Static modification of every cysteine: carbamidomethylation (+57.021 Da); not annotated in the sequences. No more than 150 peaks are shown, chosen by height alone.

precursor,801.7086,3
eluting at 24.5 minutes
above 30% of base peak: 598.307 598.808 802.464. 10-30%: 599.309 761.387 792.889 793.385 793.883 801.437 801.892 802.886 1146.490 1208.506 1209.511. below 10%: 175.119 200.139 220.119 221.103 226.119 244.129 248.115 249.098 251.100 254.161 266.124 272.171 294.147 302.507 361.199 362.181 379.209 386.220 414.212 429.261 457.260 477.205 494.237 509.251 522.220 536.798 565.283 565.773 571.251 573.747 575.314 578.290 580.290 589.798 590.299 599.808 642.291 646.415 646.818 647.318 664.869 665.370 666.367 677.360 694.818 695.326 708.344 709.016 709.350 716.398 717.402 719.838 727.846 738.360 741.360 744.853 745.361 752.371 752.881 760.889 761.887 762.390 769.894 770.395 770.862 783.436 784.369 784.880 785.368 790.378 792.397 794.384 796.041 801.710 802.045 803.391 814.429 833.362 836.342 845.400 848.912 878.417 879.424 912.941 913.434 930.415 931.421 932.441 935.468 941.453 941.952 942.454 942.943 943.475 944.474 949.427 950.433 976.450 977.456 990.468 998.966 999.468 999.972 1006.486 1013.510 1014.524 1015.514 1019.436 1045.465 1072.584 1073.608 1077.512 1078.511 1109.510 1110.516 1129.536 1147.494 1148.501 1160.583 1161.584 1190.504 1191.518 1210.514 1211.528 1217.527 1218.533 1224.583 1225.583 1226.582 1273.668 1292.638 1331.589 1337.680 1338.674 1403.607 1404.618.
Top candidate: YDKDGGAEISGDPRPSHQFNGR (fairly high)
Mods: none
Calculated mass: 2402.0999 Da
Cleavages seen: 10 of 21
Source protein: Succinyl-CoA:3-ketoacid-coenzyme A transferase (A0A7M7LMG6)
Location: 192-213
Stretches of unproven order: Y1-D2, G6-A7, S10-D12, P13-P15, S16-G21
Fragment ions:
mz,ion
175.119,y1
251.100,a2
522.220,b4
589.798,y10-NH3 2+
590.299,y10-NH3 2+ isotope
598.307,y10 2+
598.808,y10 2+ isotope
599.309,y10 2+ 2nd isotope
599.808,y10 2+ 3rd isotope
646.818,y11-H2O 2+
647.318,y11-H2O 2+ isotope
709.016,y20 3+
727.846,y13 2+
770.862,b15-H2O 2+
801.710,p 3+
802.045,p 3+ isotope
836.342,b8
845.400,y7
848.912,y15 2+
912.941,y17 2+
932.441,y18-H2O 2+
941.453,y18 2+
941.952,y18 2+ isotope
942.454,y18 2+ 2nd isotope
949.427,b9
950.433,b9 isotope
998.966,y19 2+
999.468,y19 2+ isotope
999.972,y19 2+ 2nd isotope
1019.436,b10-NH3
1190.504,b12-H2O
1208.506,b12
1209.511,b12 isotope
1210.514,b12 2nd isotope
1211.528,b12 3rd isotope
Likely co-fragmented peptide: QHIFAQHVANYM[Oxidation]K [z=2] - b2 266.124, y2 294.147, b3 379.209, y4 571.251, y5 642.291, y6 741.360, y7 878.417, y9 1077.512, y10 1224.583

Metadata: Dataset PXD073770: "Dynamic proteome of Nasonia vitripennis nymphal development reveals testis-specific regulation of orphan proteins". Sample source (organism): Nasonia vitripennis. Protein digestion was performed with trypsin. Data acquired on Q Exactive HF.